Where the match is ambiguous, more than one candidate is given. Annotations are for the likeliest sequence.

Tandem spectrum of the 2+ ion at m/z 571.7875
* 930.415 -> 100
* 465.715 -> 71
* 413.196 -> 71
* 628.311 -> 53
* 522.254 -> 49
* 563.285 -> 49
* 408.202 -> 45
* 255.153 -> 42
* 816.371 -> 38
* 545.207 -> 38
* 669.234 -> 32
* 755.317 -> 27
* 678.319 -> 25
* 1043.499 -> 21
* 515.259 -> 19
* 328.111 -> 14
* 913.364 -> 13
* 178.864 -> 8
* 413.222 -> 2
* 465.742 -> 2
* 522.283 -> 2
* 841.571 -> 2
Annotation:
y4	515.26
y5 +Y	678.32
y6(2+) +H	408.20
y7 +D	930.42
y7(2+)	465.72
y8 +I	1043.50
y8(2+)	522.25
b5	628.31
y7-NH3	913.36
parent-NH3(2+)	563.29
internal DHYE	545.21
Rank 1: VIDHYENPR (0.99)
Calculated monoisotopic mass: 1141.5516 Da | Mass error: +7.7 ppm | Matched intensity: 67% | Backbone bonds with an ion: 5 of 8 | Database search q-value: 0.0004 | Neutral mass: 1141.560 Da

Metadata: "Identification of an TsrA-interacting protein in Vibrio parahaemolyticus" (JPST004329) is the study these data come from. The study asks how the small protein TsrA represses the type III secretion system 2 regulator VtrB in Vibrio parahaemolyticus. His-tagged TsrA on Ni-NTA beads was incubated with bacterial lysate, and a co-purifying band of about 17 kDa was cut from an SDS-PAGE gel and identified by LC-MS/MS. Conditions of this sample: organism: Vibrio parahaemolyticus; strain: RIMD2210633. The peptides result from digestion with trypsin.